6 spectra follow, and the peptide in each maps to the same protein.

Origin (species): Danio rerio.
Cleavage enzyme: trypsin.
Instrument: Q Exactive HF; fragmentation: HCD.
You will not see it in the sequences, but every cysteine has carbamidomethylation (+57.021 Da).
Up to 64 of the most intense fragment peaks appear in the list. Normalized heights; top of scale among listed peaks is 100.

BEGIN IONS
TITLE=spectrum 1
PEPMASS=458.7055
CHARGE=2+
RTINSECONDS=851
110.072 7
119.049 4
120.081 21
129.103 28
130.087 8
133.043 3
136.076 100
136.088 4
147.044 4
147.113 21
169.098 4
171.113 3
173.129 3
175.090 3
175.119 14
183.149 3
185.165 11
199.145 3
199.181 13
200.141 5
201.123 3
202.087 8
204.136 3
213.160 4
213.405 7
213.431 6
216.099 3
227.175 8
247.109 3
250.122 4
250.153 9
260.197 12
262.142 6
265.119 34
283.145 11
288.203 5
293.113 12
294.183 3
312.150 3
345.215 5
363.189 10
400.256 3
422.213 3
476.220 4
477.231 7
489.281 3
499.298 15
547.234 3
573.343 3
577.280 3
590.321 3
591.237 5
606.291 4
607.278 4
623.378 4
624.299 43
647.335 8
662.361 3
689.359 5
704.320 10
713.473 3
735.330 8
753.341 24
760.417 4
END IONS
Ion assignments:
y1 +K: 147.113
y2 +D: 262.142
y3 +T: 363.189
y4 +N: 477.231
y5 +F: 624.299
y6 +E: 753.341
b2 +YE: 293.113
y1-H2O: 129.103
y1-NH3: 130.087
y5-H2O: 606.291
y5-NH3: 607.278
y6-H2O: 735.330
a2: 265.119
internal NT: 216.099
imm F: 120.081
imm Y: 136.076
Best candidate: YEFNTDK (confident)

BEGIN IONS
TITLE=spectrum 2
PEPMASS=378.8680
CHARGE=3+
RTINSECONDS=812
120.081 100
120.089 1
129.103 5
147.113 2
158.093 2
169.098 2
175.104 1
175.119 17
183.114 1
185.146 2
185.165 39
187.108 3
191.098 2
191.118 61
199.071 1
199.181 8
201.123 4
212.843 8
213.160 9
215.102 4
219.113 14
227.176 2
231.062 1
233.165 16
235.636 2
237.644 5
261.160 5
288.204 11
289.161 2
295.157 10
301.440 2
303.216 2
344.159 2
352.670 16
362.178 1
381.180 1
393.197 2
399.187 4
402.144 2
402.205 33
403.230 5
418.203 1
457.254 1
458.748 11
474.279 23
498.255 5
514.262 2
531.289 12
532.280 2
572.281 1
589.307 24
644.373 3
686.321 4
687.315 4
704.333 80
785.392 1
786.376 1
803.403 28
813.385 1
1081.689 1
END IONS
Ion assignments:
y1 +R: 175.119
y2 +K: 303.216
y4 +GN: 474.279
y4++: 237.644
y5 +D: 589.307
y5++: 295.157
y6 +D: 704.333
y6++: 352.670
y7 +V: 803.403
y7++: 402.205
y8++ +I: 458.748
y9++ +F: 532.280
b2 +AF: 219.113
y1-NH3: 158.093
y4-NH3: 457.254
y5-NH3: 572.281
y6-H2O: 686.321
y6-NH3++: 344.159
y7-H2O: 785.392
y7-NH3: 786.376
y7-H2O++: 393.197
a2: 191.118
internal IV-CO: 185.165
internal VD-CO: 187.108
internal IV: 213.160
internal VD: 215.102
internal DD: 231.062
internal FI-CO: 233.165
internal FI: 261.160
imm F: 120.081
Best candidate: AFIVDDGNKR (confident)

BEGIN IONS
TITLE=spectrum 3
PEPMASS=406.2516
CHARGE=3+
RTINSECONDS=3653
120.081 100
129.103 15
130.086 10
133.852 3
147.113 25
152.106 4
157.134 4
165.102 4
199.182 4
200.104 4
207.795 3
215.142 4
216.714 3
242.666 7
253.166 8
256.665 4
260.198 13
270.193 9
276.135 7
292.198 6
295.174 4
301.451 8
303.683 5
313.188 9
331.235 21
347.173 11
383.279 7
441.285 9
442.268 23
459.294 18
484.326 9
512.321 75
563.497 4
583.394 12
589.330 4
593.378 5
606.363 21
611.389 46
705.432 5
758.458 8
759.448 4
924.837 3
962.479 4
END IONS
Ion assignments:
y1 +K: 147.113
y2 +L: 260.198
y3 +A: 331.235
y4 +Q: 459.294
y5 +F: 606.363
y5++: 303.683
y6 +V: 705.432
b2 +LR: 270.193
b3 +L: 383.279
b4 +E: 512.321
b4++: 256.665
b5 +V: 611.389
b6 +F: 758.458
y1-H2O: 129.103
y1-NH3: 130.086
y4-H2O: 441.285
y4-NH3: 442.268
y5-NH3++: 295.174
b2-NH3: 253.166
b5-H2O: 593.378
a4: 484.326
a5: 583.394
internal QA: 200.104
internal FQ: 276.135
internal QAL: 313.188
internal FQA: 347.173
imm F: 120.081
Best candidate: LRLEVFQALK (confident)

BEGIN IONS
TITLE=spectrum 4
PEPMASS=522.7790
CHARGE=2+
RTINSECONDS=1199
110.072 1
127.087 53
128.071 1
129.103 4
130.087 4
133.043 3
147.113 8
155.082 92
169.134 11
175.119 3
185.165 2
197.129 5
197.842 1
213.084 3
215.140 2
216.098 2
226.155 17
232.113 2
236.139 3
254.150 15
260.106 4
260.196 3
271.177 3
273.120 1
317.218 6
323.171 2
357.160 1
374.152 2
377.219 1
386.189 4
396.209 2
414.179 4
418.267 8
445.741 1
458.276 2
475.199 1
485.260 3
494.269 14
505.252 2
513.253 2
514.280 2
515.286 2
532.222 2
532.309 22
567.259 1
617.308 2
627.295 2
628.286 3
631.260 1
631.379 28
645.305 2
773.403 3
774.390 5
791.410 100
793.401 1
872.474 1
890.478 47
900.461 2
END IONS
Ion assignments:
y1 +K: 147.113
y2 +L: 260.196
y3 +G: 317.218
y4 +T: 418.267
y5 +N: 532.309
y6 +V: 631.379
y7 +C: 791.410
y7++: 396.209
y8 +V: 890.478
y8++: 445.741
y9++ +P: 494.269
b2 +GP: 155.082
b3 +V: 254.150
b4 +C: 414.179
b5 +V: 513.253
b6 +N: 627.295
y1-H2O: 129.103
y1-NH3: 130.087
y5-NH3: 515.286
y7-H2O: 773.403
y7-NH3: 774.390
y8-H2O: 872.474
y9-H2O++: 485.260
b3-H2O: 236.139
a2: 127.087
a3: 226.155
a4: 386.189
internal PV-CO: 169.134
internal PV: 197.129
internal NT: 216.098
internal VC-CO: 232.113
internal VC: 260.106
internal NTG: 273.120
internal PVC: 357.160
internal CVN: 374.152
internal CVNT: 475.199
imm C(cam): 133.043
Best candidate: GPVCVNTGLK (confident)

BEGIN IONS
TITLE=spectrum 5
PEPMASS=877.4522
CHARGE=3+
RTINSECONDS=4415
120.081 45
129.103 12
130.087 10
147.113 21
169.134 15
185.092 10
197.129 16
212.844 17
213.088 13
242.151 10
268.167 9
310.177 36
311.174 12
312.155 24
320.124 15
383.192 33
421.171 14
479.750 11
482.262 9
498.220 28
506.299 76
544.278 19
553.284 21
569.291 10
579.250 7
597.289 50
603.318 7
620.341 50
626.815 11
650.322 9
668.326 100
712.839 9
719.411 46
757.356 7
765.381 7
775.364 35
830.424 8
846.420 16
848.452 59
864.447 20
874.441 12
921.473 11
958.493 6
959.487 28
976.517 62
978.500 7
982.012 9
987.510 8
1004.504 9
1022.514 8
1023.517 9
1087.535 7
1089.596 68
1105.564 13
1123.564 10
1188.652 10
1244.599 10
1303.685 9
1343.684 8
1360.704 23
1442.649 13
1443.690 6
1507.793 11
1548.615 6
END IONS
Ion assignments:
y1 +K: 147.113
y2 +Y: 310.177
y4 +PV: 506.299
y5 +N: 620.341
y6 +V: 719.411
y7 +E: 848.452
y8 +Q: 976.517
y9 +L: 1089.596
y10 +V: 1188.652
y11 +D: 1303.685
y12 +G: 1360.704
y13 +F: 1507.793
y18++: 982.012
b2 +DP: 213.088
b3 +V: 312.155
b4 +A: 383.192
b5 +D: 498.220
b6 +V: 597.289
b7 +A: 668.326
b8 +P: 765.381
b9 +V: 864.447
b10 +G: 921.473
b11 +T: 1022.514
b12 +T: 1123.564
y1-H2O: 129.103
y1-NH3: 130.087
y5-NH3: 603.318
y8-H2O: 958.493
y8-NH3: 959.487
y8-H2O++: 479.750
y12-NH3: 1343.684
b7-H2O: 650.322
b11-H2O: 1004.504
b12-H2O: 1105.564
a2: 185.092
a6: 569.291
internal PV-CO: 169.134
internal PV: 197.129
internal LQ: 242.151
internal PVA: 268.167
internal VNP: 311.174
internal FGD: 320.124
internal TFGD: 421.171
internal PVADV: 482.262
imm F: 120.081
b11 13C: 1023.517
Best candidate: DPVADVAPVGTTFGDVLQEVNPVYK (confident)

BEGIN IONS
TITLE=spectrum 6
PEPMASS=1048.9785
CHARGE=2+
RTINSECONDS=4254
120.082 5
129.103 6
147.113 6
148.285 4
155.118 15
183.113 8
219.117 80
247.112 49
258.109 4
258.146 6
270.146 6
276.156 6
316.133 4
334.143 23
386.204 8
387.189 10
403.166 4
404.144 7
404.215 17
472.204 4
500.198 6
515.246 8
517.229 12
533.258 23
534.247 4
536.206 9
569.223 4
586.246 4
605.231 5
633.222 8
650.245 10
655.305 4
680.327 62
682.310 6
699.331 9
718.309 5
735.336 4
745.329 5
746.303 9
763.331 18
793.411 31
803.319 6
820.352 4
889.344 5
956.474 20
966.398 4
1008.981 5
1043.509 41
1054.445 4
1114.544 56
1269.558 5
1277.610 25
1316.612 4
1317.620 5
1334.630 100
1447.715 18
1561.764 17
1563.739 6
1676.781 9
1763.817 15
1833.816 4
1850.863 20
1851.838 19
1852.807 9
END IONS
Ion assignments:
y1 +K: 147.113
y2 +E: 276.156
y3 +Q: 404.215
y4 +E: 533.258
y5 +F: 680.327
y6 +I: 793.411
y7 +Y: 956.474
y8 +S: 1043.509
y9 +A: 1114.544
y10 +Y: 1277.610
y11 +G: 1334.630
y12 +L: 1447.715
y13 +N: 1561.764
y14 +D: 1676.781
y15 +S: 1763.817
y16 +S: 1850.863
b2 +M(ox)V: 247.112
b3 +S: 334.143
b5 +SD: 536.206
b6 +N: 650.245
b7 +L: 763.331
b8 +G: 820.352
b10 +YA: 1054.445
y1-H2O: 129.103
y2-H2O: 258.146
y3-H2O: 386.204
y3-NH3: 387.189
y4-H2O: 515.246
y11-H2O: 1316.612
y16-NH3: 1833.816
b2-CH4SO: 183.113
b3-CH4SO: 270.146
b3-H2O: 316.133
b4-H2O: 403.166
b5-CH4SO: 472.204
b6-CH4SO: 586.246
b6-NH3: 633.222
b7-CH4SO: 699.331
b7-NH3: 746.303
b8-NH3: 803.319
b9-NH3: 966.398
a2: 219.117
a7: 735.336
internal EQ: 258.109
internal SSDN: 404.144
imm F: 120.082
y11-H2O 13C: 1317.620
Best candidate: M(ox)VSSDNLGYASYIFEQEK (confident)

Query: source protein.
Neutral ceramidase (asah2, Q5W7F1).

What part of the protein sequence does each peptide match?
AFIVDDGNKR (100-109), LRLEVFQALK (124-133), YEFNTDK (230-236), MVSSDNLGYASYIFEQEK (270-287), GPVCVNTGLK (317-326), DPVADVAPVGTTFGDVLQEVNPVYK (604-628).

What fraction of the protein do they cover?
The covered part amounts to 80 of 743 residues (11%).